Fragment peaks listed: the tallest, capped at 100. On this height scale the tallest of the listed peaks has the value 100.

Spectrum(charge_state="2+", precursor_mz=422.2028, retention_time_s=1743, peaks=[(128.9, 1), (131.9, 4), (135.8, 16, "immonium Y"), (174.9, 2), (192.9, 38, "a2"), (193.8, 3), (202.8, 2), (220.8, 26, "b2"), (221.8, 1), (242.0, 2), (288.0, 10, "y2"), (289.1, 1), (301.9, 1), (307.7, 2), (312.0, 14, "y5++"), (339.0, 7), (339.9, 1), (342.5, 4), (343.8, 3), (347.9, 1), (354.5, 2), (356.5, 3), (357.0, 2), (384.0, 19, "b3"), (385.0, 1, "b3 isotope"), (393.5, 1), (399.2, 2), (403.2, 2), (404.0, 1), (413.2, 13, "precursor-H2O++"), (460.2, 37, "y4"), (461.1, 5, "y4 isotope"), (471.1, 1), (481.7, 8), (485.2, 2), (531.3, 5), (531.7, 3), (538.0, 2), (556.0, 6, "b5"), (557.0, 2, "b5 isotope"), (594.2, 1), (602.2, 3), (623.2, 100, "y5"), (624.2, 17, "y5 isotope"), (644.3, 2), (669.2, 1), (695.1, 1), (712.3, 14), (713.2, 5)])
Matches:
- GYYGDLR (prob. 99%)
Theoretical neutral mass: 842.3923 Da | Precursor error: -1.4 ppm | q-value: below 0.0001 | Precursor neutral mass: 842.391 Da

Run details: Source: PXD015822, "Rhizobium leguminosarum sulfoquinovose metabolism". The specimen is from Rhizobium cf. leguminosarum. Conditions of this sample: material: whole cell lysate; treatment: sulfoquinovose. Proteins were proteolysed with trypsin. Instrument: LTQ Orbitrap Elite; fragmentation: CID. Fragment masses are of low resolution, good to about 0.5 m/z.